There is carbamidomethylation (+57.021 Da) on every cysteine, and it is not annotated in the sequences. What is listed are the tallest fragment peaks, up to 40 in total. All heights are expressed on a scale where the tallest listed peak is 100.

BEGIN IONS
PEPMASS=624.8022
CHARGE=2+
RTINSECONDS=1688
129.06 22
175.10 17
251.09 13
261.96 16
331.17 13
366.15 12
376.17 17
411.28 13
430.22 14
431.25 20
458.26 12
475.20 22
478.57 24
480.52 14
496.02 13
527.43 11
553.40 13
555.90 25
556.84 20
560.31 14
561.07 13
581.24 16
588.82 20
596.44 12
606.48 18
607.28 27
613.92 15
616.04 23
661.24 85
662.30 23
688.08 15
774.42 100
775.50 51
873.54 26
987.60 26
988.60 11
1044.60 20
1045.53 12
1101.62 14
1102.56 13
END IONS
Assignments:
175.10	y1 +R
431.25	y3 +QQ
560.31	y4 +E
661.24	y5 +T
331.17	y5^2
774.42	y6 +I
873.54	y7 +V
987.60	y8 +N
1044.60	y9 +G
1101.62	y10 +G
261.96	b3 +M[Oxidation]GG
376.17	b4 +N
475.20	b5 +V
458.26	b5-17
616.04	parent-18^2
662.30	y5 13C
775.50	y6 13C
988.60	y8 13C
1045.53	y9 13C
1102.56	y10 13C
What it could be:
1) M[Oxidation]GGNVITEQQR	99%
Modified residues: oxidation on M1; Chemical formula: C49H85N17O19S; Monoisotopic mass: 1247.5928 Da; Matched intensity: 62%; Bonds covered: 9 of 10; Protein: Carbon catabolite repressor protein 4 homolog 1 (CCR4-1, Q8W0Z9); Protein positions: 511-521

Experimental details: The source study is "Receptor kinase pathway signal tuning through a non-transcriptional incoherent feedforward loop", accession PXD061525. This sample is of Arabidopsis thaliana origin. The sample: treatment: CLE45 peptide; material: roots; dose: 20 nM; time: 3 h treatment; extract: anti-GFP immunoprecipitate, gel lane 15-250 kDa. Proteolysis was carried out with trypsin. Instrument for these spectra: Orbitrap Fusion. MS2 resolution: low (0.5 m/z tolerance).